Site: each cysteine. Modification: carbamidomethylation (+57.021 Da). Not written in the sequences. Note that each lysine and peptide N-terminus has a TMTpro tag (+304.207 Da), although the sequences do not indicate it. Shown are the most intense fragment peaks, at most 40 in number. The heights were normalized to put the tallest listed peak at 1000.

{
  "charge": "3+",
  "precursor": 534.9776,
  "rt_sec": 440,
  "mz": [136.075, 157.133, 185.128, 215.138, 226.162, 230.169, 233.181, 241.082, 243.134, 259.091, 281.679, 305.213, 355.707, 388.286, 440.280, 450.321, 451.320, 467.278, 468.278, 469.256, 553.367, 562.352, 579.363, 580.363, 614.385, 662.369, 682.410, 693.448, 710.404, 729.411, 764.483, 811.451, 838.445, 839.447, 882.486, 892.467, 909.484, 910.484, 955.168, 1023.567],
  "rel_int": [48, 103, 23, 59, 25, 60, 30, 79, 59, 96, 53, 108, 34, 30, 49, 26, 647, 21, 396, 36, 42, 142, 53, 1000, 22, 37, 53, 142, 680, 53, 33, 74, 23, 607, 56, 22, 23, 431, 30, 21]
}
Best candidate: YIEEAIEK (secure)
Mods: only the fixed ones | Formula: C61[13C]14H121N11[15N]4O22 | Mass error: -3.2 ppm | Bonds covered: 6 of 7 | Protein match: Glutamine synthetase (GLUL, P15104) | Protein positions: 269-276 | Taxon: Homo sapiens | Measured neutral mass: 1601.911 Da | Order taken from the database: I2-E3
Labelled peaks: 580.363 -> y2, 710.404 -> b3, 451.320 -> y1, 839.447 -> b4, 910.484 -> b5, 468.278 -> b1, 562.352 -> y2-18, 693.448 -> y3, 305.213 -> whole tag, 157.133 -> int AI-28, 259.091 -> int EE, 241.082 -> int EE-18, 811.451 -> a4, 243.134 -> int IE, 215.138 -> int IE-28, 882.486 -> a5, 682.410 -> a3, 281.679 -> y2-18^2+, 440.280 -> a1, 136.075 -> Imm-Y, 553.367 -> a2, 764.483 -> y4, 226.162 -> y1^2+, 185.128 -> int AI, 892.467 -> b5-18, 1023.567 -> b6

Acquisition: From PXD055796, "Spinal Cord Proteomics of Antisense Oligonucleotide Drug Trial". Origin (species): Homo sapiens. Conditions of this sample: run type: fraction series; material: spinal cord tissue; extract: high-pH reversed-phase peptide fraction; fraction: 62. The protease used was trypsin. Instrument: Orbitrap Astral (fragmentation by HCD).